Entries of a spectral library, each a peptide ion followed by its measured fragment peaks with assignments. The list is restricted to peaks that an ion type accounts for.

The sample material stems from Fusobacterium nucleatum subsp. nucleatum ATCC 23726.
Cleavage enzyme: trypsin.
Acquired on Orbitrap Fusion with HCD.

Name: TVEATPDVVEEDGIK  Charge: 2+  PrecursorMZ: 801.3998
<pre>
145.097/41 = internal-AT-CO
147.113/119 = y1
173.093/246 = internal-AT
173.129/999 = a2
183.077/67 = internal-EA-H2O
183.113/29 = b2-H2O
185.092/43 = internal-PD-CO
201.088/105 = internal-EA
201.124/515 = b2
213.088/170 = internal-PD
229.119/90 = internal-VE
284.125/140 = internal-EAT-H2O
300.156/54 = internal-VEA
302.136/58 = internal-EAT
312.156/264 = b3-H2O
314.136/29 = internal-TPD
317.219/167 = y3
330.167/233 = b3
383.195/38 = b4-H2O
385.173/72 = internal-ATPD
401.205/93 = b4
411.225/110 = internal-PDVV
413.204/43 = internal-TPDV
432.247/124 = y4
457.232/27 = internal-VVEE
484.242/42 = b5-H2O
540.268/71 = internal-PDVVE
543.279/33 = y5-H2O
550.779/64 = y10^2+
561.290/161 = y5
669.312/59 = internal-PDVVEE
672.323/43 = y6-H2O
690.333/239 = y6
789.402/187 = y7
888.470/176 = y8
1003.498/101 = y9
1082.540/43 = y10-H2O
1100.550/702 = y10
1201.597/116 = y11
1272.635/92 = y12
1383.667/37 = y13-H2O
1401.679/71 = y13
</pre>
Reliability: confident, 99%

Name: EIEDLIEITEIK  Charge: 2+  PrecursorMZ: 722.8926
<pre>
129.102/245 = y1-H2O
130.086/116 = y1-NH3
147.113/227 = y1
215.139/999 = a2
225.124/224 = b2-H2O
243.135/314 = b2
260.198/177 = y2
342.204/97 = internal-DLI
344.183/106 = a3
354.167/139 = b3-H2O
356.220/73 = internal-LIE
358.163/156 = internal-IED
371.230/161 = y3-H2O
469.195/251 = b4-H2O
471.247/107 = internal-IEDL
473.226/113 = internal-EITE
487.205/119 = b4
490.289/242 = y4
582.278/78 = b5-H2O
600.289/93 = b5
603.373/156 = y5
714.404/57 = y6-H2O
732.416/302 = y6
845.500/250 = y7
958.583/79 = y8
1073.610/92 = y9
1202.654/114 = y10
</pre>
Reliability: confident, 99%

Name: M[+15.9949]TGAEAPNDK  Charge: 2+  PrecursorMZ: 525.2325
<pre>
129.102/362 = y1-H2O
130.086/209 = y1-NH3
249.090/326 = b2
456.210/268 = y4-NH3
473.237/999 = y4
544.274/476 = y5
673.314/377 = y6
744.347/251 = y7
801.375/444 = y8
</pre>
Reliability: confident, 99%

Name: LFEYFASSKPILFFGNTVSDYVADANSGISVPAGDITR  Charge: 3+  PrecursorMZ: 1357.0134
<pre>
175.119/51 = y1
183.149/16 = internal-PI-CO
201.124/15 = internal-TV
211.144/23 = internal-PI
216.135/16 = internal-SK
233.165/75 = a2
255.109/21 = internal-GNT-H2O
259.141/14 = y2-NH3
261.160/94 = b2
265.119/12 = internal-EY-CO
273.120/22 = internal-GNT
276.167/39 = y2
277.119/39 = internal-FE
279.099/12 = internal-DY
283.144/17 = internal-YF-CO
293.114/17 = internal-EY
295.144/13 = internal-FF
311.139/21 = internal-YF
319.141/13 = internal-FGN
324.229/33 = internal-PIL
341.146/49 = internal-PAGD
366.131/35 = internal-SDY
372.190/13 = b3-H2O
382.177/18 = internal-YFA
389.252/160 = y3
390.203/84 = b3
420.188/13 = internal-FGNT
422.172/18 = internal-FEY-H2O
440.183/64 = internal-FEY
454.230/30 = internal-PAGDI
465.199/21 = internal-VSDY
471.298/23 = internal-PILF
504.279/19 = y4
511.220/16 = internal-EYFA
525.272/19 = a4
537.271/16 = b9^2+
553.267/33 = b4
561.300/49 = y5
587.251/13 = internal-FEYF
618.368/18 = internal-PILFF
632.337/23 = y6
672.341/20 = a5
700.337/23 = b5
711.381/25 = y7-H2O
712.366/57 = y7-NH3
729.391/999 = y7
743.378/13 = a6
771.374/34 = b6
828.460/117 = y8
840.392/12 = b7-H2O
858.406/14 = b7
915.492/343 = y9
973.002/17 = b17-H2O^2+
1028.575/46 = y10
1073.534/16 = b9
1085.597/141 = y11
1154.618/13 = y12-H2O
1172.627/111 = y12
1269.650/20 = y13-NH3
1283.670/22 = b11
1286.673/132 = y13
1340.684/12 = y14-NH3
1396.753/24 = b12
1455.722/13 = y15-NH3
1472.737/83 = y15
1526.755/21 = y16-NH3
1543.779/143 = y16
1642.843/32 = y17
1805.911/13 = y18
</pre>
Reliability: confident, 99%